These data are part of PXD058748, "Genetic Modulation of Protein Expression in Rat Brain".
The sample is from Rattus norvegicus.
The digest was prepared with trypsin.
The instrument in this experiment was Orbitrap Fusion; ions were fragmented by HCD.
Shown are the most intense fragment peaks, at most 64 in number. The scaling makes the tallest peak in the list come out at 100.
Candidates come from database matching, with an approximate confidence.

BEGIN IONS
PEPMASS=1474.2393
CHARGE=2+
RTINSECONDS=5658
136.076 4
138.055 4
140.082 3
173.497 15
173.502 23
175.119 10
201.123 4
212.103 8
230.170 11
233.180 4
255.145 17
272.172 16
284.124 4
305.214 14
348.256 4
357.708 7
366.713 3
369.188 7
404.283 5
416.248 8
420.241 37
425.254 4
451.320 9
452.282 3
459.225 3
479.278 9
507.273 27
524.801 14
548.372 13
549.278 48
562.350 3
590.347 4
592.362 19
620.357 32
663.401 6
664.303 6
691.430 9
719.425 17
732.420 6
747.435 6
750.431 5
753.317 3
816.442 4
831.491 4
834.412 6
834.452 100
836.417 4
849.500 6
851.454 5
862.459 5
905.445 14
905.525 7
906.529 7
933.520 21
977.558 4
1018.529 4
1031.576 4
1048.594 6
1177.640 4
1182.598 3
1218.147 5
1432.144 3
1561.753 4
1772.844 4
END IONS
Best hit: (+304.21)-DSLVDVPFPNSYQYIAAVDYNPR
P(correct): 99%
Not ruled out: none
Mods: a TMTpro tag on the N-terminus
Backbone bonds with an ion: 14 of 22
Neutral mass: 2946.464 Da
Order not shown by the fragments: P7-F8, P9-Y14, A17-V18, Y20-N21
Explained peaks:
b5 834.452
y4 549.278
b1 420.241
b3 620.357
b2 507.273
b6 933.520
a3 592.362
y2-NH3 255.145
b4 719.425
y2 272.172
y8 905.445
whole tag 305.214
y1 175.119
a2 479.278
a4 691.430
internal PN 212.103
a6 M+1 906.529
y3-NH3 369.188
a6 905.525
y5 664.303
y7 834.412
b8 1177.640
b5-H2O 816.442
immonium Y 136.076
y9 1018.529
internal SL 201.123
internal DVPF 459.225
internal PNSYQY 753.317